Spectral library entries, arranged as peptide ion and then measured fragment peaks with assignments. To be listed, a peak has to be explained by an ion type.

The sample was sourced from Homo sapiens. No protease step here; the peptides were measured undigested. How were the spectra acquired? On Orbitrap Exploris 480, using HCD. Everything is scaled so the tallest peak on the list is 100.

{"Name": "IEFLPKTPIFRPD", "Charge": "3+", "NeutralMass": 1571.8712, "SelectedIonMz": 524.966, "mzs": [120.0807, 183.1499, 211.1458, 215.1390, 226.1552, 233.1645, 243.1340, 249.1246, 261.1584, 277.1186, 309.1926, 327.2022, 372.7065, 390.2070, 526.8036, 534.2672, 535.8042, 592.3491, 647.3529, 665.8923, 744.4038, 827.4554, 845.4516, 973.5638, 1070.6024], "intensities": [45, 14, 8, 62, 72, 19, 49, 12, 6, 18, 7, 21, 16, 11, 11, 31, 23, 5, 18, 5, 100, 8, 48, 11, 43], "ann": ["imm(F)", "int. LP-CO", "int. LP", "a2+", "int. PK", "int. FL-CO", "b2+", "int. EF-CO", "int. FL", "int. EF", "int. PKT-H2O", "int. PKT", "y6++", "b3+", "y9-H2O++", "y4+", "y9++", "y10++", "y5+", "y11++", "y6+", "y7-H2O+", "y7+", "y8+", "y9+"]}
Reliability: very high, 99%

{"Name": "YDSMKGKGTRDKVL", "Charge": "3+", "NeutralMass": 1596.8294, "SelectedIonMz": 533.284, "mzs": [132.1019, 136.0757, 186.1244, 231.1706, 251.1028, 260.1439, 279.0974, 348.1183, 366.1291, 440.5867, 478.9283, 487.2905, 527.2806, 527.6105, 551.3406, 616.8590, 651.3730, 651.8687, 660.3765, 684.3417, 708.8845, 717.8895, 724.8649, 725.3711, 733.8749, 788.4617, 973.5816, 1101.6696], "intensities": [21, 100, 3, 3, 15, 3, 16, 3, 9, 8, 6, 7, 6, 7, 16, 6, 3, 4, 24, 14, 8, 29, 6, 7, 8, 10, 17, 3], "ann": ["y1+", "imm(Y)", "int. KG", "y2+", "a2+", "int. MK", "b2+", "b3-H2O+", "b3+", "y12+++", "y13+++", "y9++", "precursor-H2O+++", "precursor-NH3+++", "y10++", "y11++", "y12-H2O++", "y12-NH3++", "y12++", "b12++", "y13-H2O++", "y13++", "b13-H2O++", "b13-H2O++ iso1", "b13++", "y7+", "y9+", "y10+"]}
Reliability: very high, 99%

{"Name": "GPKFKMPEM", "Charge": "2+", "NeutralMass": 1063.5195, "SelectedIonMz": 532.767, "mzs": [120.0809, 127.0867, 150.0583, 155.0815, 261.0909, 283.1759, 336.1891, 358.1421, 376.1525, 393.7208, 407.2115, 412.2359, 430.2460, 458.2375, 535.3083, 671.3688, 689.3745, 782.3536, 910.4616], "intensities": [25, 91, 39, 47, 17, 24, 14, 16, 74, 14, 14, 10, 27, 21, 12, 36, 81, 20, 100], "ann": ["imm(F)", "a2+", "y1+", "b2+", "y2-H2O+", "b3+", "b6-H2O++", "y3-H2O+", "y3+", "b7++", "int. FKM", "b4-H2O+", "b4+", "b8++", "int. KFKM", "b6-H2O+", "b6+", "y6+", "y7+"]}
Reliability: very high, 99%

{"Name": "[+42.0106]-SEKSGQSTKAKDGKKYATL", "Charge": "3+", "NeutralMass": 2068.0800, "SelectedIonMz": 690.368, "mzs": [130.0499, 136.0761, 233.1495, 241.0821, 456.2118, 474.2198, 523.7634, 547.8140, 548.3137, 595.3490, 604.3384, 645.3256, 684.3665, 684.6979, 705.9054, 737.8833, 780.4686, 789.9304, 798.4431, 801.9151, 832.9553, 833.4561, 841.9579, 883.4535, 895.4984, 897.4915, 906.0033, 918.9760, 919.4765, 975.4854, 1023.5747, 1094.6193], "intensities": [24, 13, 44, 14, 15, 15, 14, 12, 12, 14, 23, 15, 70, 97, 12, 11, 28, 15, 32, 18, 14, 20, 100, 15, 21, 17, 27, 16, 23, 13, 19, 21], "ann": ["b1+", "imm(Y)", "y2+", "b2-H2O+", "b4-H2O+", "b4+", "b10++", "y10++", "y10++ iso1", "y5+", "y17+++", "b12++", "precursor-H2O+++", "precursor-NH3+++", "y13++", "b14++", "y7+", "y15-NH3++", "y15++", "b15++", "y16-H2O++", "y16-NH3++", "y16++", "b16++", "y8+", "y17-NH3++", "y17++", "b17++", "b17++ iso1", "b9+", "y9+", "y10+"]}
Reliability: very high, 99%